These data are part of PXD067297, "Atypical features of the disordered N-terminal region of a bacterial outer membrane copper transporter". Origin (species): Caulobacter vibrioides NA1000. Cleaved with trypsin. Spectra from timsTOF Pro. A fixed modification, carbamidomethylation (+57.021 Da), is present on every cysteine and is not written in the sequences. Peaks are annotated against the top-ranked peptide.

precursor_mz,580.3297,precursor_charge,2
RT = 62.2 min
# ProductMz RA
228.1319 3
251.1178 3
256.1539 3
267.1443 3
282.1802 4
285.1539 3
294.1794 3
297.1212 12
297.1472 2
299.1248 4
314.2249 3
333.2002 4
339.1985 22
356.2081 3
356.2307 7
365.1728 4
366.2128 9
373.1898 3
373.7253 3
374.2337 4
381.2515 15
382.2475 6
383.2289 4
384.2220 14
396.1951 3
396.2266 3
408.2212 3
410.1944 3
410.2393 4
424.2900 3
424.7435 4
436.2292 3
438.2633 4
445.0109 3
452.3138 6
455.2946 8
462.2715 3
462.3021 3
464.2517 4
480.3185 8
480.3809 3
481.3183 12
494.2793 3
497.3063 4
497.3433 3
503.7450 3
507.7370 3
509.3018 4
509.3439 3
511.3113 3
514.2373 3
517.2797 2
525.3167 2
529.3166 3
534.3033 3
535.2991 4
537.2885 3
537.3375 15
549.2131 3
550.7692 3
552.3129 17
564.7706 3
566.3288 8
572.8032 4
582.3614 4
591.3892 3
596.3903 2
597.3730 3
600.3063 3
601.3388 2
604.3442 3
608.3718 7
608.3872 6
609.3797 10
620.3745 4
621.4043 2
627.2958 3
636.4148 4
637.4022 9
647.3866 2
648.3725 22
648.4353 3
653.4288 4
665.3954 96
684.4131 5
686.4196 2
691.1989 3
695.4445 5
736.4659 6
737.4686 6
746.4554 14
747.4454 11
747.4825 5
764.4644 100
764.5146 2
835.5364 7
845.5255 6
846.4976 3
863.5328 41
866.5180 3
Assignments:
b2: 228.1319
b3-H2O: 267.1443
int(PAL): 282.1802
b3: 285.1539
y2: 297.1212
a4: 356.2307
b4-H2O: 366.2128
b4: 384.2220
y3: 396.1951
b5-NH3: 464.2517
int(PALVV): 480.3185
b6-H2O: 534.3033
b6: 552.3129
a7: 637.4022
b7-H2O: 647.3866
b7-NH3: 648.3725
b7: 665.3954
a8: 736.4659
b8-H2O: 746.4554
b8-NH3: 747.4454
b8: 764.4644
a9: 835.5364
b9-H2O: 845.5255
b9-NH3: 846.4976
b9: 863.5328
Leading candidate: QVGVPALVVFM 0.99
PTMs: none; Elemental formula: C55H90N12O13S; Calculated mass: 1158.6471 Da; Explained intensity: 56%; Protein match: Elongation factor Tu (tufA, Q99QM0); Position in protein: 125-135; Observed mass: 1158.645 Da; Cleavage: one end was not made by the enzyme